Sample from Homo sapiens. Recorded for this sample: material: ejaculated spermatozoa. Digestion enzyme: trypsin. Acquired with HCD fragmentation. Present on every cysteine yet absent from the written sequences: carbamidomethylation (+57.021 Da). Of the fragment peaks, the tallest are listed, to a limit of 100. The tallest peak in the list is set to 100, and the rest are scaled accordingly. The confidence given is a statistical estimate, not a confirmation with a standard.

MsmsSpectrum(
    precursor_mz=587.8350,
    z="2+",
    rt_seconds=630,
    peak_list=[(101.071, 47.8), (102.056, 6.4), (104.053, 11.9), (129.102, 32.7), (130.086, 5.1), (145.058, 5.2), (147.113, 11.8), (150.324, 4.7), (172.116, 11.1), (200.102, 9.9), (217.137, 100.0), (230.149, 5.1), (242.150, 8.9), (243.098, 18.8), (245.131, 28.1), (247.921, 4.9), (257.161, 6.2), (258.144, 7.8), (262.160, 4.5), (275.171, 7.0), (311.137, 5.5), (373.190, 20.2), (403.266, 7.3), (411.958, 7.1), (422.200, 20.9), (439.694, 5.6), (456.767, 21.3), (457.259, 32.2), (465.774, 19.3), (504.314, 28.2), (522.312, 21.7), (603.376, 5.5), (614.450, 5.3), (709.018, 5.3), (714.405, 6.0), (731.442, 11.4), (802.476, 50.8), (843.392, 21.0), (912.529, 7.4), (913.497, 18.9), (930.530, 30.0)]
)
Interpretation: MLQAQVTKQK
Probability correct: 99%
Modifications: none | Molecular formula: C50H91N15O15S | Error: +1.2 ppm | Share of listed intensity explained: 78% | Stretches of unproven order: none
Peak identities:
mz,ion
101.071,imm. Q
104.053,imm. M
129.102,y1-H2O
130.086,y1-NH3
147.113,y1
200.102,int. QA
217.137,a2
230.149,int. TK
242.150,int. LQ
245.131,b2
257.161,y2-H2O
258.144,y2-NH3
275.171,y2
373.190,b3
403.266,y3
456.767,y8-H2O++
457.259,y8-NH3++
465.774,y8++
504.314,y4
522.312,y9++
603.376,y5
731.442,y6
802.476,y7
912.529,y8-H2O
930.530,y8